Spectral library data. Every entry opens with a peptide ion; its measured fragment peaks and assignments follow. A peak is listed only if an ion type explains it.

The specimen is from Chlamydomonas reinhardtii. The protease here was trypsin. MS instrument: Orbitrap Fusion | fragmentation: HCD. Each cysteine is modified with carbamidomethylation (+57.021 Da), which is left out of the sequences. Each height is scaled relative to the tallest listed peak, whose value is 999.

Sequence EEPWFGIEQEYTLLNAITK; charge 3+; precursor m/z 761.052
136.0757 (474) (imm Y)
147.1128 (126) (y1+)
231.0972 (210) (a2+)
240.0978 (183) (internal EQ-H2O)
241.0815 (293) (b2-H2O+)
248.1600 (346) (y2+)
256.1441 (294) (internal PW-CO)
258.1081 (258) (internal EQ)
259.0921 (231) (b2+)
265.1180 (132) (internal YT)
284.1390 (721) (internal PW)
299.1710 (269) (internal LNA)
361.2445 (150) (y3+)
387.1507 (127) (internal EQE)
412.2559 (145) (internal LLNA)
432.2808 (224) (y4+)
488.2298 (145) (internal PWFG)
509.8009 (131) (y9-H2O++)
546.3243 (683) (y5+)
601.3134 (153) (internal PWFGI)
638.3521 (180) (y11-H2O++)
659.4086 (999) (y6+)
671.2828 (144) (b5-H2O+)
689.2941 (171) (b5+)
728.3041 (146) (b6-H2O+)
730.3561 (226) (internal PWFGIE)
746.3167 (234) (b6+)
772.4924 (465) (y7+)
859.3992 (349) (b7+)
873.5390 (706) (y8+)
1012.0291 (197) (y17++)
1036.6071 (449) (y9+)
1165.6475 (243) (y10+)
Reliability: 99%

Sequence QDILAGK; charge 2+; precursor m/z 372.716
129.1023 (384) (y1-H2O+)
130.0863 (238) (y1-NH3+)
147.1129 (266) (y1+)
157.1336 (84) (internal LA-CO)
185.1284 (43) (internal LA)
186.1237 (187) (y2-H2O+)
187.1078 (52) (y2-NH3+)
199.1804 (66) (internal IL-CO)
201.1233 (134) (internal DI-CO)
204.1342 (799) (y2+)
216.0977 (26) (a2+)
226.0821 (397) (b2-H2O+)
227.0662 (100) (b2-NH3+)
227.1752 (33) (internal IL)
229.1181 (39) (internal DI)
244.0925 (99) (b2+)
275.1712 (999) (y3+)
339.1660 (280) (b3-H2O+)
340.1499 (100) (b3-NH3+)
342.2014 (45) (internal DIL)
357.1765 (38) (b3+)
363.7105 (630) (prec-H2O++)
364.2018 (27) (prec-NH3++)
388.2551 (523) (y4+)
452.2501 (188) (b4-H2O+)
453.2341 (56) (b4-NH3+)
501.3391 (149) (y5+)
523.2864 (69) (b5-H2O+)
580.3084 (51) (b6-H2O+)
598.3187 (23) (b6+)
616.3663 (110) (y6+)
Reliability: 99%

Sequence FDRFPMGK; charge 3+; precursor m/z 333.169
120.0808 (999) (imm F)
129.1023 (186) (y1-H2O+)
130.0863 (152) (y1-NH3+)
147.1128 (93) (y1+)
186.1235 (81) (y2-H2O+)
187.1075 (42) (y2-NH3+)
204.1342 (225) (y2+)
216.6171 (30) (y4++)
263.1021 (21) (b2+)
272.1349 (128) (internal DR)
335.1744 (104) (y3+)
359.6873 (21) (y6-NH3++)
368.2012 (43) (y6++)
391.2086 (193) (a3+)
401.1925 (25) (b3-H2O+)
402.1765 (25) (b3-NH3+)
419.2034 (360) (b3+)
425.7152 (124) (y7++)
432.2267 (43) (y4+)
532.2702 (21) (internal RFPM)
538.2767 (57) (a4+)
566.2715 (69) (b4+)
Reliability: 99%